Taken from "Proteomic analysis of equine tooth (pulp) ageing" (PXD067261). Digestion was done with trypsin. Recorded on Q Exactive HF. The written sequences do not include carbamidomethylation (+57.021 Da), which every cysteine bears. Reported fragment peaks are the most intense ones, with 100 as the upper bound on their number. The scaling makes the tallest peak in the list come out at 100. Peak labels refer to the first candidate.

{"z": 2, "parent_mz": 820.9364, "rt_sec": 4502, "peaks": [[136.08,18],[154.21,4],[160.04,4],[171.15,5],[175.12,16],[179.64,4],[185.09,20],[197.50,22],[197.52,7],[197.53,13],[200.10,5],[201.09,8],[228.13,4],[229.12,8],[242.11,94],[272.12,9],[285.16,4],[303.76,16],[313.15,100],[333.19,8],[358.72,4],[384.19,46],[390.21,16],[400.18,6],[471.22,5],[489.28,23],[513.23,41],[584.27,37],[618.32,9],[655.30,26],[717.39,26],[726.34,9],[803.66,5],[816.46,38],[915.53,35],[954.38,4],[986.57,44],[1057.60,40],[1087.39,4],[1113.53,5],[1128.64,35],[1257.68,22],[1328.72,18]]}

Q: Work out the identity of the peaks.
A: 175.12 y1 +R, 333.19 y3 +SA, 390.21 y4 +G, 489.28 y5 +V, 618.32 y6 +E, 717.39 y7 +V, 816.46 y8 +V, 915.53 y9 +V, 986.57 y10 +A, 1057.60 y11 +A, 1128.64 y12 +A, 1257.68 y13 +E, 1328.72 y14 +A, 185.09 b2 +[+42.0106]-AA, 242.11 b3 +G, 313.15 b4 +A, 384.19 b5 +A, 513.23 b6 +E, 584.27 b7 +A, 655.30 b8 +A, 726.34 b9 +A, 285.16 a4, 200.10 AGA internal, 201.09 AE internal, 229.12 VE internal, 272.12 AAE internal

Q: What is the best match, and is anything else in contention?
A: [+42.0106]-AAGAAEAAAVVVEVGSAR [0.99]

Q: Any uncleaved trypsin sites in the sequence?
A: No missed sites.

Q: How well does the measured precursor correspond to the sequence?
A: The m/z should be 820.9338 in theory, so the error is +3.2 ppm.

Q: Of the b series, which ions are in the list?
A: b2, b3, b4, b5, b6, b7, b8 and b9.